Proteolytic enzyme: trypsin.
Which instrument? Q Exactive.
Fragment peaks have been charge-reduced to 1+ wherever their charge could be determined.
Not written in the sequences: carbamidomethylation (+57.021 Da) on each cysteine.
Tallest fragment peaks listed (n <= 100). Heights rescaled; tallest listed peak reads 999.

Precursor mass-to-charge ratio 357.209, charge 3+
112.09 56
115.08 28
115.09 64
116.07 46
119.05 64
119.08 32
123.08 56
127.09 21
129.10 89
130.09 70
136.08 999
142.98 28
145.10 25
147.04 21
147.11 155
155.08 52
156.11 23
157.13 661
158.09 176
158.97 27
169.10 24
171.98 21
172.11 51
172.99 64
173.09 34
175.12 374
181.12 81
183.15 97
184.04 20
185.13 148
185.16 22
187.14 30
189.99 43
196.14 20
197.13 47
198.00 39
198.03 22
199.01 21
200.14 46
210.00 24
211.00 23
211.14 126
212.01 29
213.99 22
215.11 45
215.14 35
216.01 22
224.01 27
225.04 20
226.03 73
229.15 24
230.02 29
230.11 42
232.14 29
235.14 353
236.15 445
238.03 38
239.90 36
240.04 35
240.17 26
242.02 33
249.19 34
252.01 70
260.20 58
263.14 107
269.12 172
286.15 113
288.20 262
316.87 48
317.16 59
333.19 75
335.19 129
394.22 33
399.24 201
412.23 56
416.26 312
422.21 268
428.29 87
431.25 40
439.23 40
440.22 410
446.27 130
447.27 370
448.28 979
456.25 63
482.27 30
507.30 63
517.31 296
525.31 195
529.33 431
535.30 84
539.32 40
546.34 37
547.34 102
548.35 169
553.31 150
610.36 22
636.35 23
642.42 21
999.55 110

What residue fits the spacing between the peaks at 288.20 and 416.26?
The observed gap, 128.06, agrees with the residue mass of glutamine (Q), 128.06.

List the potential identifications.
ERPGLTQLR 99%

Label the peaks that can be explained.
175.12 [y1]; 288.20 [y2]; 416.26 [y3]; 517.31 [y4]; 286.15 [b2]; 440.22 [b4]; 553.31 [b5]; 158.09 [y1-NH3]; 399.24 [y3-NH3]; 269.12 [b2-NH3]; 422.21 [b4-H2O]; 535.30 [b5-H2O]; 636.35 [b6-H2O]; 412.23 [a4]; 525.31 [a5]; 610.36 [PGLTQL internal]; 112.09 [Imm-R-NH3]